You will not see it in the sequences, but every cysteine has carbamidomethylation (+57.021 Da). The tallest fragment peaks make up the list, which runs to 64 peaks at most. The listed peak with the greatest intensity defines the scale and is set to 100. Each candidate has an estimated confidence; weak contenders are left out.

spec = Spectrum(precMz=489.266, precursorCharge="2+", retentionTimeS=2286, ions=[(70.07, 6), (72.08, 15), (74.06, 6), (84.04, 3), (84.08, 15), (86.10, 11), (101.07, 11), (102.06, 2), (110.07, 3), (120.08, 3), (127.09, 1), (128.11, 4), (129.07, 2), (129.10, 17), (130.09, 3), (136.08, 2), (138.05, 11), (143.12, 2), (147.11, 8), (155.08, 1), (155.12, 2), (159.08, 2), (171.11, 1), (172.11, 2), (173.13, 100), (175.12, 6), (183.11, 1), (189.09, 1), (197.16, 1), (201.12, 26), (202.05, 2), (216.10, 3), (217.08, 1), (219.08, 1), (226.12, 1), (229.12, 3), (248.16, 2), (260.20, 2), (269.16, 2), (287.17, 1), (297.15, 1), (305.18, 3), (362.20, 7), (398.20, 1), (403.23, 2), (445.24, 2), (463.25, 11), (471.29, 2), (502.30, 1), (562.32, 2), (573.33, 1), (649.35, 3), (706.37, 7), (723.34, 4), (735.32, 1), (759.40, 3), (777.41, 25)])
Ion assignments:
147.11  y1
248.16  y2
305.18  y3
362.20  y4
463.25  y5
562.32  y6
649.35  y7
706.37  y8
777.41  y9
201.12  b2
129.10  y1-H2O
130.09  y1-NH3
287.17  y3-H2O
445.24  y5-H2O
759.40  y9-H2O
183.11  b2-H2O
398.20  b5-H2O
74.06  a1
173.13  a2
101.07  int(AG-CO)
129.07  int(AG)
143.12  int(VA-CO)
159.08  int(TG)
171.11  int(VA)
216.10  int(AGS)
72.08  V immonium
84.08  K-NH3 immonium
Peptide call: TVAGSVTGGTK, firm
Modifications: none; Chemical formula: C40H72N12O16; Intensity explained: 77%; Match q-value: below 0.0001; Measured neutral mass: 976.517 Da; Stretches of unproven order: T1-V2

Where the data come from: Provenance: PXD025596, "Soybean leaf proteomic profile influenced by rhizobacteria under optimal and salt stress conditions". Origin (species): Glycine max. Experimental condition: material: leaf; setting: growth chamber, vermiculite; time: 28 days after planting. Proteolysis was carried out with trypsin. The spectra were recorded on Q Exactive HF.